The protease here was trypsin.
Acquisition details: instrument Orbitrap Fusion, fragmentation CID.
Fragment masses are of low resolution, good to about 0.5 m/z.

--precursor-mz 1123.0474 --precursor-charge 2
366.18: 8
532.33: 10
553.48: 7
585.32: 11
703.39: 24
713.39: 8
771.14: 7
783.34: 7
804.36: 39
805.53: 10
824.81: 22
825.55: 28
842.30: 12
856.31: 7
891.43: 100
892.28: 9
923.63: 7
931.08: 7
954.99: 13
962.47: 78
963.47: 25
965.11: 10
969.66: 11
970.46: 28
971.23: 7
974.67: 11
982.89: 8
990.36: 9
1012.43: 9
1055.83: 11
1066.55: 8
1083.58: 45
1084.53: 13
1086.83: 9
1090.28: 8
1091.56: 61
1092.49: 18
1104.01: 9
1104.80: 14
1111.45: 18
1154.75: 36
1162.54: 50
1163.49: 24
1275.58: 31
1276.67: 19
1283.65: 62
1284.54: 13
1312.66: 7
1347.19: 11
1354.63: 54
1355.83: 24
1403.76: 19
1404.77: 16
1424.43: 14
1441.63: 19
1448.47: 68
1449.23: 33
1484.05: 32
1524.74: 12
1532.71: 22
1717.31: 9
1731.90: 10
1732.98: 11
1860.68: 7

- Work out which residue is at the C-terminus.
  Residue: arginine (R).

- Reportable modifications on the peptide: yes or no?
  No modification to report.

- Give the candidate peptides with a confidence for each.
  1. AAELEAQEQLAEASTGNDLER	almost certain

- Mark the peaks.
  532.33,y4
703.39,y6
804.36,y7
891.43,y8
962.47,y9
1091.56,y10
1162.54,y11
1275.58,y12
1403.76,y13
1532.71,y14
1731.90,y16
931.08,y17^2+
585.32,b6
713.39,b7
842.30,b8
970.46,b9
1083.58,b10
1154.75,b11
1283.65,b12
1354.63,b13
1441.63,b14
1066.55,b10-NH3
1524.74,b15-H2O
805.53,y7 iso1
892.28,y8 iso1
963.47,y9 iso1
1084.53,b10 iso1
1092.49,y10 iso1
1163.49,y11 iso1
1276.67,y12 iso1
1284.54,b12 iso1
1355.83,b13 iso1
1404.77,y13 iso1
1732.98,y16 iso1

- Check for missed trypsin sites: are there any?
  It has none.

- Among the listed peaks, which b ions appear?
  b6, b7, b8, b9, b10, b11, b12, b13 and b14.

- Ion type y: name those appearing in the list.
  y4, y6, y7, y8, y9, y10, y11, y12, y13, y14, y16 and y17.